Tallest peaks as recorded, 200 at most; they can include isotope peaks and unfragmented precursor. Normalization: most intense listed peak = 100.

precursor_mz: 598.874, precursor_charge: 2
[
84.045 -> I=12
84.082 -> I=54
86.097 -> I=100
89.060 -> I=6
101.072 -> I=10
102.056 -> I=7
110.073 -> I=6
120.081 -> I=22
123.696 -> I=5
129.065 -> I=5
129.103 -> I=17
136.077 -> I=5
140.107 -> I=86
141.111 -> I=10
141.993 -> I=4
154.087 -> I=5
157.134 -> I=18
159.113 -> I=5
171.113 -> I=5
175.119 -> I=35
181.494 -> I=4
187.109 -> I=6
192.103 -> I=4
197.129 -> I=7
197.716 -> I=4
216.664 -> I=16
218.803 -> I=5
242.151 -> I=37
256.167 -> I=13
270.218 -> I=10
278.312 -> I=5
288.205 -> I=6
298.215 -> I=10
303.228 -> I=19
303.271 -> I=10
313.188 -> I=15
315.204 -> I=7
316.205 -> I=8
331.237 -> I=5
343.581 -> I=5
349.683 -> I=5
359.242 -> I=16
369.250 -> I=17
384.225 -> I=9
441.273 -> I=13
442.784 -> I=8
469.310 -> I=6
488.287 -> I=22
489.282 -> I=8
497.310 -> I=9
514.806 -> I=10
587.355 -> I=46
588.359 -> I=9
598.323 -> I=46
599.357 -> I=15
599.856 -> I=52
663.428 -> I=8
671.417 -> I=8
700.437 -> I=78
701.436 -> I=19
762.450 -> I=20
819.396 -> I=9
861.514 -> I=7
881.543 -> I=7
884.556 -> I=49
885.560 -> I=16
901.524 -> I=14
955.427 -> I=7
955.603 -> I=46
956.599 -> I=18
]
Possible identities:
- GALAK(prop)LVEAIR (prob. 0.90)
Modifications: propionylation on K5; Formula: C54H97N15O15; Calculated mass: 1195.7289 Da; Explained intensity: 51%; Bonds covered: 9 of 10; Species: Homo sapiens; Neutral mass: 1195.733 Da
Annotated peaks: 175.119: y1, 288.205: y2, 359.242: y3, 488.287: y4, 587.355: y5, 700.437: y6, 884.556: y7, 442.784: y7 2+, 955.603: y8, 129.065: b2, 242.151: b3, 313.188: b4, 497.310: b5, 101.072: a2, 256.167: internal-AK(prop), 270.218: internal-K(prop)L-CO, 298.215: internal-K(prop)L, 369.250: internal-LAK(prop), 84.045: immonium E-H2O, 86.097: immonium L/I, 102.056: immonium E, 588.359: y5 isotope, 701.436: y6 isotope, 885.560: y7 isotope, 956.599: y8 isotope

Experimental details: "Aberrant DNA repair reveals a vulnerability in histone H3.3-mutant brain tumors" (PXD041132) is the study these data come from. The specimen is from Homo sapiens. Sample details: strain: U2OS; material: cells (histone gel bands from total extract). The peptides come from proteins digested with trypsin. Acquisition details: instrument Q Exactive HF, fragmentation HCD.